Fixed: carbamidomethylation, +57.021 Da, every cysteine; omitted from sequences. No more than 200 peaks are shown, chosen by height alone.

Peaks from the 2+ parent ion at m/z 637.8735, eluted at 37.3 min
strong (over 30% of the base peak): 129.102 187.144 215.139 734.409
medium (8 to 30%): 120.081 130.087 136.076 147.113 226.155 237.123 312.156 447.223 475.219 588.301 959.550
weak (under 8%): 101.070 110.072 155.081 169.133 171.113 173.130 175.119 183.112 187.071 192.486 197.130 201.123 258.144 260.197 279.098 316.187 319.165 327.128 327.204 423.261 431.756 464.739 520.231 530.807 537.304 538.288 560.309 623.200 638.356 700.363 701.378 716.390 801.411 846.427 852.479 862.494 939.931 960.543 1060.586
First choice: TITPKPVDYIK
Conf.: almost certain
PTMs: none | Calculated mass: 1273.7282 Da | Precursor mass error: +3.3 ppm | Explained intensity: 77% | Cleavages seen: 8 of 10 | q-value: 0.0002 | Neutral mass: 1273.732 Da
Ion assignments: y1 = 147.11, y2 = 260.20, y3 = 423.26, y4 = 538.29, y6 = 734.41, y7 2+ = 431.76, y8 = 959.55, y9 2+ = 530.81, b2 = 215.14, b3 = 316.19, b8 = 852.48, y1-H2O = 129.10, y1-NH3 = 130.09, b2-H2O = 197.13, a2 = 187.14, int. PK = 226.16, int. DY = 279.10, int. PVD = 312.16, int. TPK = 327.20, int. PVDY = 475.22, int. PKPVD = 537.30, int. PVDYI = 588.30, int. PKPVDY = 700.36, Imm-Y = 136.08

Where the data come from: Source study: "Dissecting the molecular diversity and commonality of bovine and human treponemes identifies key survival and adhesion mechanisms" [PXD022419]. Sample details: organism: Treponema pedis; material: cell pellet. The digest was prepared with trypsin. Acquired on Q Exactive.